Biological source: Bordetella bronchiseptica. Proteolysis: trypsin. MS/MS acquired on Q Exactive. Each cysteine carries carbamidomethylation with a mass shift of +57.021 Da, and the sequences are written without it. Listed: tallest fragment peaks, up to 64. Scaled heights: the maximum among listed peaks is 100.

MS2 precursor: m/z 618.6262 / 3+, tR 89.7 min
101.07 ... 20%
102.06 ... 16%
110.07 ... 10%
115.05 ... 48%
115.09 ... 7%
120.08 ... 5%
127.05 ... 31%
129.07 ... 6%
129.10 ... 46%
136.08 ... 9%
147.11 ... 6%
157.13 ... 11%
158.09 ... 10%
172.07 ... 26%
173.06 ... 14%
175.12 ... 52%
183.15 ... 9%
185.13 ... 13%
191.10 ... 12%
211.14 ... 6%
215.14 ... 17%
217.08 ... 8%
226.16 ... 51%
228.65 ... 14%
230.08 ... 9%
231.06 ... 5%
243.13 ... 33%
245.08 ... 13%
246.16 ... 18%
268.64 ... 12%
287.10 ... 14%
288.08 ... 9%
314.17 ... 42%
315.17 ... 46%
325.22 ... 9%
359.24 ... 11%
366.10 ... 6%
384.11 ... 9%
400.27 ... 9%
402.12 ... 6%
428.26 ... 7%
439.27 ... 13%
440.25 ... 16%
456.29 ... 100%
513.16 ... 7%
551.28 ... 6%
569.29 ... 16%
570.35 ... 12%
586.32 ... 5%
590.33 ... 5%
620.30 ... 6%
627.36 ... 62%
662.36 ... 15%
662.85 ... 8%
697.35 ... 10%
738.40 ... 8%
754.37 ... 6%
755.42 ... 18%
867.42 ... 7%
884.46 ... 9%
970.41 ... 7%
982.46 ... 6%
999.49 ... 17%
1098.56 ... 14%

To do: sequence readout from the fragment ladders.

Taking the precursor at m/z 618.6262 with its charge of 3+, we get a neutral mass of 1852.857 Da.

From the C-terminus, the y series, with water plus one proton (19.018) as its origin:
y1 175.12: +156.10 = R
y2 246.16: +71.04 = A
y3 359.24: +113.08 = L/I
y4 456.29: +97.05 = P
y6 627.36: +171.07 = perhaps G + N (order unknown)
y7 755.42: +128.06 = Q
y8 884.46: +129.04 = E
y9 999.49: +115.03 = D
y10 1098.56: +99.07 = V
Remaining mass between the last y ion and MH+: 755.30 = unidentified residues

b ladder as read from the N-terminus, with a proton (1.007) as the base:
b ion 115.05: +114.04 = maybe N, or G + G
b ion 172.07: +57.02 = G
b ion 287.10: +115.03 = D
b ion 402.12: +115.02 = D
b ion 970.41: +568.29 = unidentified residues

From b 402.12, y 1098.56 and the neutral mass: 354.19 = unidentified residues

Partial sequence: (114.04 Da)GDD(354.19 Da)VDEQ(171.07 Da)PLAR. Any L could be I.

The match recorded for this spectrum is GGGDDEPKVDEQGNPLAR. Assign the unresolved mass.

114.04: GG, 114.043 by calculation
354.19: EPK, 354.190 by calculation
171.07: GN, 171.064 by calculation
The whole peptide comes to 1852.855 Da, against 1852.857 measured.

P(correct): 99%
Matched peaks: 101.07 is imm(Q), 102.06 is imm(E), 115.05 is b2, 157.13 is int LA-CO, 158.09 is y1-NH3, 172.07 is b3, 173.06 is int GD, 175.12 is y1, 183.15 is int PL-CO, 185.13 is int LA, 211.14 is int PL, 217.08 is int DE-CO, 226.16 is int PK, 228.65 is y4++, 230.08 is int GGD, 231.06 is int DD, 245.08 is int DE, 246.16 is y2, 287.10 is b4, 288.08 is int GDD, 325.22 is int PKV, 359.24 is y3, 384.11 is b5-H2O, 402.12 is b5, 439.27 is y4-NH3, 440.25 is int PKVD, 456.29 is y4, 513.16 is b6-H2O, 569.29 is int PKVDE, 627.36 is y6, 662.36 is y12++, 697.35 is int PKVDEQ, 738.40 is y7-NH3, 755.42 is y7, 884.46 is y8, 970.41 is b10, 982.46 is y9-NH3, 999.49 is y9, 1098.56 is y10